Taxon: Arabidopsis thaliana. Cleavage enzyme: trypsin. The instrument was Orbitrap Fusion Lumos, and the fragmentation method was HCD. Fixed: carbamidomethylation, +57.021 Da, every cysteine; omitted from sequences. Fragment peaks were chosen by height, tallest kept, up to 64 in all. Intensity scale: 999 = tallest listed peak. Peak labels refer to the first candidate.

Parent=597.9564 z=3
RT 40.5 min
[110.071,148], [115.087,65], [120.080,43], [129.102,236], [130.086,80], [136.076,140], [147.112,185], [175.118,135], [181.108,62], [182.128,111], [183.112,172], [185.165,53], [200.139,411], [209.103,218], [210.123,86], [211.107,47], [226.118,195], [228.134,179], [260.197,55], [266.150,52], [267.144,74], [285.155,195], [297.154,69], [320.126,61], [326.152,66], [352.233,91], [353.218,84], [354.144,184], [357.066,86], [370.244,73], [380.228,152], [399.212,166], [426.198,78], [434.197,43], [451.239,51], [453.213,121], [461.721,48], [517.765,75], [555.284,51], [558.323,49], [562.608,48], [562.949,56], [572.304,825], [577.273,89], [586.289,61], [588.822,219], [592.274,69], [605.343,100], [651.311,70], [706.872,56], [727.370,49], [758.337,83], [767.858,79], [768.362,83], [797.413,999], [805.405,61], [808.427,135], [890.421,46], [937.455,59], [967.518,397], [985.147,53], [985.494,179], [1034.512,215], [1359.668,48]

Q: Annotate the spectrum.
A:
y1-H2O	129.102
y10	1034.512
y1	147.112
imm(H)	110.071
imm(Y)	136.076
y8	808.427
b6	758.337
y14++ iso1	768.362
y1-NH3	130.086
y14++	767.858
y10++	517.765
p-NH3+++	592.274
y11++	586.289
y9	937.455
y2	260.197
y6	558.323

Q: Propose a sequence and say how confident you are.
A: KEAEYHPESYGPGSLK
ID confidence: near certain, 99%

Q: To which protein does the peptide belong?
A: Gibberellin-regulated protein 6 (GASA6, Q6NMQ7), residues 24 to 39 (not unique: other genes encoding it, 1).